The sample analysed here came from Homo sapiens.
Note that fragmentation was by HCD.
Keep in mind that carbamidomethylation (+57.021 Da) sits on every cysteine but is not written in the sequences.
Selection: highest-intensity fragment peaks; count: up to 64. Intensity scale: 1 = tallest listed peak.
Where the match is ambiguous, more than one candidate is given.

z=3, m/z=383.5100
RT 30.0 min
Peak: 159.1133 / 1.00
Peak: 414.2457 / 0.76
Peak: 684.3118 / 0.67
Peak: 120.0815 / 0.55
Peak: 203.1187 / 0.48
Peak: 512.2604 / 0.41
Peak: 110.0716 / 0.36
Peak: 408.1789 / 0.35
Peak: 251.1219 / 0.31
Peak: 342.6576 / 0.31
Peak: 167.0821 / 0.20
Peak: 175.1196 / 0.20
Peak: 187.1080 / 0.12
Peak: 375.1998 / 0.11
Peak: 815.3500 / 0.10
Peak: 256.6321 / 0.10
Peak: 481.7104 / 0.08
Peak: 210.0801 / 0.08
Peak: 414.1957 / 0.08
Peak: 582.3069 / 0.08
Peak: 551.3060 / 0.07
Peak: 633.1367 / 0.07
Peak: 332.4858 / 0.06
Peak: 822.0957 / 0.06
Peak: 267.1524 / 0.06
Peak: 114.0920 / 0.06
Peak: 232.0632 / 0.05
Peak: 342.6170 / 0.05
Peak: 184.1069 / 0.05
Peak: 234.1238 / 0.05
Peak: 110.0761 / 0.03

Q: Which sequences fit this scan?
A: SVFMGN[Deamidated]HAER (90%)

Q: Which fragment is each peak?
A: 110.0716 -> immonium H; 120.0815 -> immonium F; 159.1133 -> a2; 175.1196 -> y1; 187.1080 -> b2; 256.6321 -> y4(2+); 342.6576 -> y6(2+); 375.1998 -> y3; 408.1789 -> y7(2+); 481.7104 -> y8(2+); 512.2604 -> y4; 684.3118 -> y6; 815.3500 -> y7

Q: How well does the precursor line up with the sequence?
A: The calculated m/z comes out at 383.5100, for an error of +0.1 ppm.

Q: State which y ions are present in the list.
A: y1, y3, y4, y6, y7 and y8.

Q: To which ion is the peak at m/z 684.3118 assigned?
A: m/z 684.3118 is y6: the last 6 residues (GNHAER), charge 1+.